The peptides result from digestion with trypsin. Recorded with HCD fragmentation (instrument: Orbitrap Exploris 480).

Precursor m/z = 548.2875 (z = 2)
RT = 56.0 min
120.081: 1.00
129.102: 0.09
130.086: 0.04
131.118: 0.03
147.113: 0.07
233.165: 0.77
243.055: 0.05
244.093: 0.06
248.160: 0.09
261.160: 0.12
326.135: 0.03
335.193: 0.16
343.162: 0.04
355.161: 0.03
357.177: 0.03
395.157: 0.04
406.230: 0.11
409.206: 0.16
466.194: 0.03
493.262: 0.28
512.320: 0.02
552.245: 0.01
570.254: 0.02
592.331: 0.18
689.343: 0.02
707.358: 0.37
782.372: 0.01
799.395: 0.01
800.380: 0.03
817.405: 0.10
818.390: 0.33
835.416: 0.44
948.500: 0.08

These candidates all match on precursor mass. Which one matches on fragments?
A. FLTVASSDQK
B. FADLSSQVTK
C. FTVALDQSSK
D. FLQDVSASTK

Candidate D. Series b and y, matched ions: 4 for A, 3 for B, 2 for C and 10 for D.

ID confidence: 0.99
What each peak is:
| m/z | ion |
|---|---|
| 120.081 | immonium F |
| 233.165 | a2 |
| 835.416 | y8 |
| 707.358 | y7 |
| 818.390 | y8-NH3 |
| 493.262 | y5 |
| 592.331 | y6 |
| 335.193 | y3 |
| 409.206 | y8-H2O^2 |
| 261.160 | b2 |
| 406.230 | y4 |
| 817.405 | y8-H2O |
| 129.102 | y1-H2O |
| 248.160 | y2 |
| 948.500 | y9 |
| 147.113 | y1 |
| 244.093 | int. QD |
| 130.086 | y1-NH3 |
| 343.162 | int. QDV |
| 357.177 | int. LQD |
| 689.343 | y7-H2O |